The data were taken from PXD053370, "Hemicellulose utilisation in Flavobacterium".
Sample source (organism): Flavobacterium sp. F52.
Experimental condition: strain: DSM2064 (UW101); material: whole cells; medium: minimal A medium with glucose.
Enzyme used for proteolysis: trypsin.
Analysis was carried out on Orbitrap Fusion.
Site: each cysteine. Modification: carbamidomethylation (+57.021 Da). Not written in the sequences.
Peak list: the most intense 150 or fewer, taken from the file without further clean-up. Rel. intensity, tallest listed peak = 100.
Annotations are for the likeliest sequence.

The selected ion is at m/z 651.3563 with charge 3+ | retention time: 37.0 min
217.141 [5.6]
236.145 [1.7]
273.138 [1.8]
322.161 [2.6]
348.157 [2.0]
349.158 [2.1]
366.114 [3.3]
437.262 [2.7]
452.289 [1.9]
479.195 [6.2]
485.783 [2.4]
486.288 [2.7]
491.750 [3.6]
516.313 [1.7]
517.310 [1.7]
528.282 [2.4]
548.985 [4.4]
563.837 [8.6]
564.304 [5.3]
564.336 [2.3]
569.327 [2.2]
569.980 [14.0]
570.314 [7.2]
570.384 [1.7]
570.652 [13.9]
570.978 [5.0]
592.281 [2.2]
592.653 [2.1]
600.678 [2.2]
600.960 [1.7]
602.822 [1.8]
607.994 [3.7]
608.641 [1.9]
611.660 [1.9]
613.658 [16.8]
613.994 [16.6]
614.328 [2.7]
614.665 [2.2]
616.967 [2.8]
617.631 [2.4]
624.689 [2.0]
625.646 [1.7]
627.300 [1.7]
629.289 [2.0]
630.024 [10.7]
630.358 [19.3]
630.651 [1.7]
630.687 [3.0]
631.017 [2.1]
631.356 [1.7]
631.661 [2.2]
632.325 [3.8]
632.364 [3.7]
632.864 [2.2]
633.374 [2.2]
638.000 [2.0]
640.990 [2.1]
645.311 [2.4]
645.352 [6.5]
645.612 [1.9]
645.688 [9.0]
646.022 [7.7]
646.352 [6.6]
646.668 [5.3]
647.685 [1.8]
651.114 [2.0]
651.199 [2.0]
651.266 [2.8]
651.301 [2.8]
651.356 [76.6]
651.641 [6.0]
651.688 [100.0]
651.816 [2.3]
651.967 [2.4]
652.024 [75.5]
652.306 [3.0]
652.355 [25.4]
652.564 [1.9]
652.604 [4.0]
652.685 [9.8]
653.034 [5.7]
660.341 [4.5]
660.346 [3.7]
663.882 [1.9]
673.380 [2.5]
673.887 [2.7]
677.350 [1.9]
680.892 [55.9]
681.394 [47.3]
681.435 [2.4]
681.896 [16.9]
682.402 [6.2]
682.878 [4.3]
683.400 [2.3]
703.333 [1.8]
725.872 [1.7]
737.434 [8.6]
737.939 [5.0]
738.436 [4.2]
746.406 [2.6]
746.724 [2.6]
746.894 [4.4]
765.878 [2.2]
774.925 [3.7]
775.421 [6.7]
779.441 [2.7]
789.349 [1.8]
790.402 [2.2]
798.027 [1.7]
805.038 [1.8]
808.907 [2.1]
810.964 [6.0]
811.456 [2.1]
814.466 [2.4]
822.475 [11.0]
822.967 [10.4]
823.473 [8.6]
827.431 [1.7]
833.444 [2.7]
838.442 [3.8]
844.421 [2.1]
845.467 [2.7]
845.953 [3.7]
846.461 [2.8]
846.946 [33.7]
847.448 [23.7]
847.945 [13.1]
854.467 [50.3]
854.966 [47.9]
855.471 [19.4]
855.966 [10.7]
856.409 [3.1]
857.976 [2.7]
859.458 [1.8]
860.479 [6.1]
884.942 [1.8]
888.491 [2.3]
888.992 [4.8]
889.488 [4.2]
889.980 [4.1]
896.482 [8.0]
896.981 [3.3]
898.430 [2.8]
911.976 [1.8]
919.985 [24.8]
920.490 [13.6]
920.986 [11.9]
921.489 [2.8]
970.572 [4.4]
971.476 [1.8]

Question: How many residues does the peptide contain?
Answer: The peptide has 16 residues.

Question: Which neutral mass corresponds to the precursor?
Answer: Result 1951.047 Da; calc: (m/z − 1.00728) × 3.

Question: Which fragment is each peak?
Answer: 516.313: y4; 437.262: y7²⁺; 970.572: y8; 485.783: y8²⁺; 563.837: y9²⁺; 632.364: y10²⁺; 680.892: y11²⁺; 737.434: y12²⁺; 854.467: y14²⁺; 569.980: y14³⁺; 919.985: y15²⁺; 613.658: y15³⁺; 479.195: b4; 592.281: b5; 491.750: b8²⁺; 775.421: b13²⁺; 845.467: y14-H2O²⁺; 845.953: y14-NH3²⁺; 528.282: b5-CH4SO; 630.024: precursor-CH4SO³⁺; 645.352: precursor-H2O³⁺; 645.688: precursor-NH3³⁺; 651.356: precursor³⁺; 348.157: internal SM[+15.9949]L; 366.114: internal MSM[+15.9949]; 681.435: internal PPFLLI; 486.288: y8²⁺ isotope; 564.336: y9²⁺ isotope; 570.314: y14³⁺ isotope; 570.652: y14³⁺ 2nd isotope; 613.994: y15³⁺ isotope; 614.328: y15³⁺ 2nd isotope; 614.665: y15³⁺ 3rd isotope; 630.358: precursor-CH4SO³⁺ isotope; 630.687: precursor-CH4SO³⁺ 2nd isotope; 631.017: precursor-CH4SO³⁺ 3rd isotope; 632.864: y10²⁺ isotope; 646.022: precursor-NH3³⁺ isotope; 646.352: precursor-NH3³⁺ 2nd isotope; 651.688: precursor³⁺ isotope; 652.024: precursor³⁺ 2nd isotope; 652.355: precursor³⁺ 3rd isotope; 681.394: y11²⁺ isotope; 681.896: y11²⁺ 2nd isotope; 682.402: y11²⁺ 3rd isotope; 737.939: y12²⁺ isotope; 738.436: y12²⁺ 2nd isotope; 846.461: y14-NH3²⁺ isotope; 854.966: y14²⁺ isotope; 855.471: y14²⁺ 2nd isotope; 855.966: y14²⁺ 3rd isotope; 920.490: y15²⁺ isotope; 920.986: y15²⁺ 2nd isotope; 921.489: y15²⁺ 3rd isotope

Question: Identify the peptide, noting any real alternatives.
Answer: IMSM[+15.9949]LPHRPPFLLIDR
P(correct): 0.99